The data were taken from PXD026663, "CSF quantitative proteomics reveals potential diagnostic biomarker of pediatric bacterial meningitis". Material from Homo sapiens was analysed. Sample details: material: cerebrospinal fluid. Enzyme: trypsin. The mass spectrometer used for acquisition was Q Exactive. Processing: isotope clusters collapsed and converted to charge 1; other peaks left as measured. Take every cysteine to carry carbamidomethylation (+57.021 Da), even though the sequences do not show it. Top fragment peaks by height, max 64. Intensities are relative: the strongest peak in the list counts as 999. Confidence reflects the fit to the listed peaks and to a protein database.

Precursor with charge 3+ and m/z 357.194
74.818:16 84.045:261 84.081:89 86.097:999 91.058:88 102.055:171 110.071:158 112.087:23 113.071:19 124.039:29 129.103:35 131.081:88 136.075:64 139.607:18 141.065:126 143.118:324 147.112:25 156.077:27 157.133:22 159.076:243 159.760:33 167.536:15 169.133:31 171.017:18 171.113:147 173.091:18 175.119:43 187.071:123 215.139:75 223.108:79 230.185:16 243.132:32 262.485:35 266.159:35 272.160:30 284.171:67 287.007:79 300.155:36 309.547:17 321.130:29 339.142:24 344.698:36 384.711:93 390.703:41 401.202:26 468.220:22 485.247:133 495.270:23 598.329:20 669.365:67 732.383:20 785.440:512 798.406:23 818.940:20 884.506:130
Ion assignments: 84.045 = imm(E-H2O), 84.081 = imm(K-NH3), 86.097 = imm(L/I), 102.055 = imm(E), 110.071 = imm(H), 129.103 = y1-H2O, 131.081 = a2, 141.065 = b2-H2O, 143.118 = internal-GL-CO, 147.112 = y1, 159.076 = b2, 171.113 = internal-GL, 215.139 = internal-LE-CO, 243.132 = internal-LE, 266.159 = y2-H2O, 272.160 = b3, 284.171 = y2, 300.155 = internal-GLE, 321.130 = internal-SNH-H2O, 339.142 = internal-SNH, 390.703 = y7-H2O++, 401.202 = b4, 468.220 = y4-NH3, 485.247 = y4, 598.329 = y5, 669.365 = y6, 798.406 = y7
Top hit: TGLEAISNHK
ID confidence: 0.99
Other contenders: none
Monoisotopic mass: 1068.5564 Da
Share of listed intensity explained: 67%
Bond coverage: 7 of 9
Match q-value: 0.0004
Taxon: Homo sapiens
Precursor neutral mass: 1068.560 Da